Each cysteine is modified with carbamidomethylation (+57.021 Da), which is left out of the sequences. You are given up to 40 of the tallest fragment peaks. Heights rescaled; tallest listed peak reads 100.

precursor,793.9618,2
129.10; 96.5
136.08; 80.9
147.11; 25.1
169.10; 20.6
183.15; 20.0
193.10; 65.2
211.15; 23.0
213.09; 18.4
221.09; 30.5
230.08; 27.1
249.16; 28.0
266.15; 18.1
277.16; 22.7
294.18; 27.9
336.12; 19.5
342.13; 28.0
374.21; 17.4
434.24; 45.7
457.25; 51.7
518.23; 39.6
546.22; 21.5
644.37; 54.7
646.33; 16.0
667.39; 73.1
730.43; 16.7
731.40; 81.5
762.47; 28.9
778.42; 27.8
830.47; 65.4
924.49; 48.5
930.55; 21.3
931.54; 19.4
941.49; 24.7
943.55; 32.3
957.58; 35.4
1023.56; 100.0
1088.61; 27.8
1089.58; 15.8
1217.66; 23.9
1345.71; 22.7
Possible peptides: {"LKQEMGGIVTELIR": "probable"}
Calculated mass: 1585.8862 Da | Error: +14.4 ppm | Explained intensity: 7% | Backbone bonds with an ion: 4 of 13 | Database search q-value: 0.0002 | Stretches of unproven order: L1-K2, G6-R14
Ions assigned: y9 957.58 | y10 1088.61 | y11 1217.66 | y12 1345.71

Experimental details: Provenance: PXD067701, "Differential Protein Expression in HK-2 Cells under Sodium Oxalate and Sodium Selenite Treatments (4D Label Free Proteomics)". The sample originates from Homo sapiens. Cleavage enzyme: trypsin. The mass spectrometer used was Q Exactive, with HCD as the fragmentation method.